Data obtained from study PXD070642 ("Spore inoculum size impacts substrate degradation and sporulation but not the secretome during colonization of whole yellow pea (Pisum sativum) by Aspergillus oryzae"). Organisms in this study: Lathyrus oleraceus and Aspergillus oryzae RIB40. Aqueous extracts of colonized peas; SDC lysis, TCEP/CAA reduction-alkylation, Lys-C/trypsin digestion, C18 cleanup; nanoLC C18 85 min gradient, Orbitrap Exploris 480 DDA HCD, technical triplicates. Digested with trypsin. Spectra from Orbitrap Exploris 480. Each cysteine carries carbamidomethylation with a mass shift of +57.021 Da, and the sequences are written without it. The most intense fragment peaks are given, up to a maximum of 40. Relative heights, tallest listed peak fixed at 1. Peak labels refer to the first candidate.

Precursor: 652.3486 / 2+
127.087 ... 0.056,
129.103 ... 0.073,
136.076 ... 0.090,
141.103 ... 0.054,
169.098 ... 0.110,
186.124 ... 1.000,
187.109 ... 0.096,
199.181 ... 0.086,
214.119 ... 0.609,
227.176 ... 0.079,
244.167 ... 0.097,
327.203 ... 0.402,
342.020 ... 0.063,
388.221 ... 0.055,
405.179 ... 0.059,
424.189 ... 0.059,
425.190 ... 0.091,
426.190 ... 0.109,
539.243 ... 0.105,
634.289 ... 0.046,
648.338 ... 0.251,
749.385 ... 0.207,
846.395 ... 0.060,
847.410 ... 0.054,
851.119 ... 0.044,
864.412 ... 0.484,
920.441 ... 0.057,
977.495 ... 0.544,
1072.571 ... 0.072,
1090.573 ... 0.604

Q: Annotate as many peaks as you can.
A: 129.10: y(1)-H2O+, 136.08: imm. Y, 186.12: a(2)+, 199.18: internal LI-CO, 214.12: b(2)+, 227.18: internal LI, 244.17: y(2)+, 327.20: b(3)+, 388.22: y(4)+, 405.18: internal PYGS, 648.34: y(6)+, 749.39: y(7)+, 846.40: y(8)-H2O+, 864.41: y(8)+, 977.50: y(9)+, 1072.57: y(10)-H2O+, 1090.57: y(10)+

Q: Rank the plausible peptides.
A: NVLIDTPYGSPK (prob. 0.99)

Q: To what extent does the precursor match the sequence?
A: Compared with the calculated m/z (652.3483), the error amounts to +0.5 ppm.

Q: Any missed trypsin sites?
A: No, none.

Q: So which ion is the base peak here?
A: What appears at m/z 186.124 is a(2)+, namely the first 2 residues (NV), charge 1+, minus CO.

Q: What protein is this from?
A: DNA, SC011 (AO090011000764, Q2TZQ3, Aspergillus oryzae), residues 70 to 81.